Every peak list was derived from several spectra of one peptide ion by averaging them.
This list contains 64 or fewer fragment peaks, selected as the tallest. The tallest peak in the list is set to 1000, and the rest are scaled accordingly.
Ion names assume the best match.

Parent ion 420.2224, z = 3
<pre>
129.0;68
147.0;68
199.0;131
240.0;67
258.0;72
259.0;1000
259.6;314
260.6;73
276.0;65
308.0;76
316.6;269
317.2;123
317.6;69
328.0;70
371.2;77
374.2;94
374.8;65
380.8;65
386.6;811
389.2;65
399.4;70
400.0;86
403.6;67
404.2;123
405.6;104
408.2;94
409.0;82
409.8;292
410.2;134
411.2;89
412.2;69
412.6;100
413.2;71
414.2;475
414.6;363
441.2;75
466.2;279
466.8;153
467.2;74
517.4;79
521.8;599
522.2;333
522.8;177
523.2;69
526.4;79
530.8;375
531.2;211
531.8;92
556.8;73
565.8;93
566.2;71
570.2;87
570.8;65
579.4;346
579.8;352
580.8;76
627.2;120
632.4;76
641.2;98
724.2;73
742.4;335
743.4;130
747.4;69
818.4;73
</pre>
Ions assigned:
147.0	y1 +K
276.0	y2 +E
404.2	y3 +K
517.4	y4 +L
632.4	y5 +D
316.6	y5(2+)
747.4	y6 +D
374.2	y6(2+)
818.4	y7 +A
409.8	y7(2+)
466.2	y8(2+) +I
530.8	y9(2+) +E
579.8	y10(2+) +P
386.6	y10(3+)
199.0	b2 +TP
328.0	b3 +E
441.2	b4 +I
627.2	b6 +AD
742.4	b7 +D
556.8	b10(2+) +LKE
129.0	y1-H2O
258.0	y2-H2O
570.2	y10-H2O(2+)
259.0	y4(2+) or y2-NH3
414.2	p-H2O(3+)
743.4	b7 iso1
Potential peptides:
1) TPEIADDLKEK, 99%
PTMs: none | Chemical formula: C54H91N13O21 | Monoisotopic mass: 1257.6452 Da | Share of listed intensity explained: 53% | Bonds covered: 10 of 10 | Residues the ladder does not order: none

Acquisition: The sample comes from Danio rerio. The fragmentation method was CID. Fragment m/z values are accurate only to about 0.5.